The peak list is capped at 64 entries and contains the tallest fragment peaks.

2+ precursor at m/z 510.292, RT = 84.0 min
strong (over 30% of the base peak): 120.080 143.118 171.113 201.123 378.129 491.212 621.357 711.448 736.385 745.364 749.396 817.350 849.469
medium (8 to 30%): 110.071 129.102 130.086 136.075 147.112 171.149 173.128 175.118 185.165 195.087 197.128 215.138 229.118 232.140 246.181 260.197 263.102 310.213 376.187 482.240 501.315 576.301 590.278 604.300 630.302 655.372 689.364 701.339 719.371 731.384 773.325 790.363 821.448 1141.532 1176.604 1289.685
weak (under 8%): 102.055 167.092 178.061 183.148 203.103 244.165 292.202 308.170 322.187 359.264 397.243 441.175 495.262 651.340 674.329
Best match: AVIDFDIVK
Assignment confidence: 0.99
Modifications: none
Elemental formula: C48H78N10O14
From protein: TEP1-F (g.43267, A0A1B6FHE9)
Protein positions: 266-274
Peak identities: 143.118 (a2), 849.469 (y7), 736.385 (y6), 491.212 (internal-IDFD), 120.080 (immonium F), 171.113 (b2), 621.357 (y5), 378.129 (internal-DFD), 147.112 (y1), 129.102 (y1-H2O), 130.086 (y1-NH3), 246.181 (y2), 376.187 (internal-IDF), 359.264 (y3)

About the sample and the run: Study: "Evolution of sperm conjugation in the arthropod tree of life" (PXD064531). Recorded for this sample: organism: Cuerna striata; material: spermatostyles (pooled from several males); extract: SDS-PAGE gel slice, in-gel tryptic digest; fraction: gel slice 2. Digestion: trypsin. The data come from Orbitrap Fusion Lumos.